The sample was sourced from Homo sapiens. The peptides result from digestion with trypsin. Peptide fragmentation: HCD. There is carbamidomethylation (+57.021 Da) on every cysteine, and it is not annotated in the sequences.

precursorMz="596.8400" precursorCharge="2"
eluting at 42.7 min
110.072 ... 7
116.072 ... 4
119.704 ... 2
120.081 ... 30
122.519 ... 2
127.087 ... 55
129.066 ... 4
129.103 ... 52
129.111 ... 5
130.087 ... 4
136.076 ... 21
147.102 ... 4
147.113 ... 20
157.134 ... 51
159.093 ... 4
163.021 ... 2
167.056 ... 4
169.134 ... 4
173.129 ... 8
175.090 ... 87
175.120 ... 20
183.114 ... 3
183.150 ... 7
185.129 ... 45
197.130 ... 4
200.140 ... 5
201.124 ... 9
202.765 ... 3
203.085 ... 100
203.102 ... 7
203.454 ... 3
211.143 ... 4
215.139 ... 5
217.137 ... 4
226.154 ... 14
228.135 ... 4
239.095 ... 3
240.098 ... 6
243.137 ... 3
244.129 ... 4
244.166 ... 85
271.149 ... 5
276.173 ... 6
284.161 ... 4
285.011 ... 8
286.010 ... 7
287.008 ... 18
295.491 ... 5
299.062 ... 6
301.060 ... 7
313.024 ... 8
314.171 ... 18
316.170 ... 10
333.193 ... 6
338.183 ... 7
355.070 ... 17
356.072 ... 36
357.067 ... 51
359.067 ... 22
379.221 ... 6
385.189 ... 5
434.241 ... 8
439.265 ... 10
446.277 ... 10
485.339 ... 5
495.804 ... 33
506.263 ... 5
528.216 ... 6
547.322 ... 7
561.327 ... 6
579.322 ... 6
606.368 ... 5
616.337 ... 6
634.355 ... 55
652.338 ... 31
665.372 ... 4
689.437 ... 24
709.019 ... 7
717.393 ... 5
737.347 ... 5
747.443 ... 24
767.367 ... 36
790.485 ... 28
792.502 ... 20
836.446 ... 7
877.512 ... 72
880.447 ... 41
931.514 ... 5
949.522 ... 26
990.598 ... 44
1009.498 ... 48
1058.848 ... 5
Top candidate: AMLSTGFKIPK
Posterior probability: 99%
Chemical formula: C55H93N13O14S
Cleavages seen: 9 of 10
Protein: Multifunctional protein CAD (CAD, P27708)
Organism: Homo sapiens
Fragment annotation: 120.081 -> F immonium, 129.103 -> y1-H2O, 130.087 -> y1-NH3, 147.113 -> y1, 175.090 -> a2, 203.085 -> b2, 226.154 -> y2-H2O, 244.166 -> y2, 316.170 -> b3, 333.193 -> internal GFK, 385.189 -> b4-H2O, 434.241 -> internal TGFK, 439.265 -> y8 2+, 446.277 -> internal GFKI, 485.339 -> y4, 495.804 -> y9 2+, 561.327 -> y10 2+, 689.437 -> y6, 790.485 -> y7, 836.446 -> b8, 877.512 -> y8, 931.514 -> b9-H2O, 949.522 -> b9, 990.598 -> y9